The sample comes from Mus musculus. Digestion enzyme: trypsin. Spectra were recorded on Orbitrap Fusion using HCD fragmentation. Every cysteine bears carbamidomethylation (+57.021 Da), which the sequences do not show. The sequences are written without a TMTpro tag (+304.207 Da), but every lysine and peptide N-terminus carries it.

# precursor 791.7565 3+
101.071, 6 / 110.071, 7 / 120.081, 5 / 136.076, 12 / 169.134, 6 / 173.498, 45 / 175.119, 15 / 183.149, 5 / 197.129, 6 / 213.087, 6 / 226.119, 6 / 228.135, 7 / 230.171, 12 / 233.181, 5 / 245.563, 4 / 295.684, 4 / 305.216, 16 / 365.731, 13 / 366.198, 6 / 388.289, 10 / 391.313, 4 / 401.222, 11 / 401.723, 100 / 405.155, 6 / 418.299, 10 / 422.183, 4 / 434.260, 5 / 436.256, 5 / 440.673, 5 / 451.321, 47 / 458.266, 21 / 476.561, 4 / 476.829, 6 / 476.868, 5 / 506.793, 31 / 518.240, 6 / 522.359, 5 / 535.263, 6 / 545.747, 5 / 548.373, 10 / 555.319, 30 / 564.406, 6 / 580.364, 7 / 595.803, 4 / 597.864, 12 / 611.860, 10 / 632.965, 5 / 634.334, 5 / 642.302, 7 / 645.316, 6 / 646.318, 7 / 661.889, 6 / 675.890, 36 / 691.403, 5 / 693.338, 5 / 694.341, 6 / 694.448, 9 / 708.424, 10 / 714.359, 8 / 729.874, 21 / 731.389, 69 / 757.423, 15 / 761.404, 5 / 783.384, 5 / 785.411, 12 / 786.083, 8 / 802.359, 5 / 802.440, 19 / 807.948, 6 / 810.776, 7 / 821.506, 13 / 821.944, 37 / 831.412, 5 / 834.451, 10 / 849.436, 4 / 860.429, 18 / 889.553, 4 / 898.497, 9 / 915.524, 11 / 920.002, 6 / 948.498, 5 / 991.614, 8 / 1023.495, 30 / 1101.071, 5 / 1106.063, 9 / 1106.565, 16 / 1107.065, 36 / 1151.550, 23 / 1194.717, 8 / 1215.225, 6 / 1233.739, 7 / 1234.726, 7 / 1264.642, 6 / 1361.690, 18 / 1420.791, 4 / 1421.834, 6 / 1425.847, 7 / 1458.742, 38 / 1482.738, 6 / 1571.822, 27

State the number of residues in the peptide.
Peptide length = 17 residues.

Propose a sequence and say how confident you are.
ERPDLPPIQYEPVLCSR
Assignment confidence: 99%

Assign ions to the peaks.
101.07 is imm(Q), 136.08 is imm(Y), 169.13 is internal PV-CO, 175.12 is y1, 197.13 is internal PV, 213.09 is internal PD, 295.68 is b2^2, 305.22 is tag ion, 366.20 is y6^2, 401.72 is b4^2, 405.16 is y3-NH3, 422.18 is y3, 434.26 is b1, 436.26 is internal PPIQ, 458.27 is b5^2, 506.79 is b6^2, 518.24 is y4-NH3, 535.26 is y4, 555.32 is b7^2, 611.86 is b8^2, 634.33 is y5, 675.89 is b9^2, 714.36 is y6-NH3, 729.87 is y12^2, 731.39 is y6, 757.42 is b10^2, 785.41 is b4-NH3, 786.08 is parent-NH3^3, 802.44 is b4, 821.94 is b11^2, 860.43 is y7, 898.50 is b5-NH3, 915.52 is b5, 920.00 is b13^2, 1023.50 is y8, 1151.55 is y9, 1264.64 is y10, 1361.69 is y11, 1458.74 is y12, 1571.82 is y13

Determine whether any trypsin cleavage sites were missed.
There are none.